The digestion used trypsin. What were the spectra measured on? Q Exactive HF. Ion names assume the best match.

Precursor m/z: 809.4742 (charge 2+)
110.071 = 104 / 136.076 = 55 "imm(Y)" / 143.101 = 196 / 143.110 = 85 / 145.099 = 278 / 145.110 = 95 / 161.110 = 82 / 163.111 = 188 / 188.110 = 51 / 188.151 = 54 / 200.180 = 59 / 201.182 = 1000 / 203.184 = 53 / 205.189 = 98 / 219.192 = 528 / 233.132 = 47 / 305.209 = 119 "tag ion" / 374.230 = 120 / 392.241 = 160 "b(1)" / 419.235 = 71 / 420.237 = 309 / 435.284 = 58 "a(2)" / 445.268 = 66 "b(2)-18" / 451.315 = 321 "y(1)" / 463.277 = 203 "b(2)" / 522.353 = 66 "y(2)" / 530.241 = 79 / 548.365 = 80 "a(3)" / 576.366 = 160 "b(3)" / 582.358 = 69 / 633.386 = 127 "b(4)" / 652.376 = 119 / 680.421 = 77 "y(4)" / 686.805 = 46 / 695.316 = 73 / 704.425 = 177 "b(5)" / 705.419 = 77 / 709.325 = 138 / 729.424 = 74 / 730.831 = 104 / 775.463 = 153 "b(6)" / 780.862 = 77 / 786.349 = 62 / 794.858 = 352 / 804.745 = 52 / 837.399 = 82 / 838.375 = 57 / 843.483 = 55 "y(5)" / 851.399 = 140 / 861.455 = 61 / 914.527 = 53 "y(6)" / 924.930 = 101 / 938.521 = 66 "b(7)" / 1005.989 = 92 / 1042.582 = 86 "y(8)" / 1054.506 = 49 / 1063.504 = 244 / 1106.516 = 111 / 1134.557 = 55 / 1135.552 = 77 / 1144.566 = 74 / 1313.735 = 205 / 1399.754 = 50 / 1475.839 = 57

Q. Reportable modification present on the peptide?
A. Yes. The peptide carries the following: an iTRAQ 8-plex tag on the N-terminus and an iTRAQ 8-plex tag on K11.

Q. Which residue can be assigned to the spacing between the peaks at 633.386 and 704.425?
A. Gap of 71.039 observed, consistent with residue mass 71.037 for alanine (A).

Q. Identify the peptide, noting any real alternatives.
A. (+304.21)-SALGAAYGTAK(+304.21)
Chance of being right: 99%
Lower-ranked matches: nothing close

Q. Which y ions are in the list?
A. y1, y2, y4, y5, y6 and y8.

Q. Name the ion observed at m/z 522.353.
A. The ion at m/z 522.353 is y(2), corresponding to the last 2 residues (AK), charge 1+.

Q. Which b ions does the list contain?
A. b1, b2, b3, b4, b5, b6 and b7.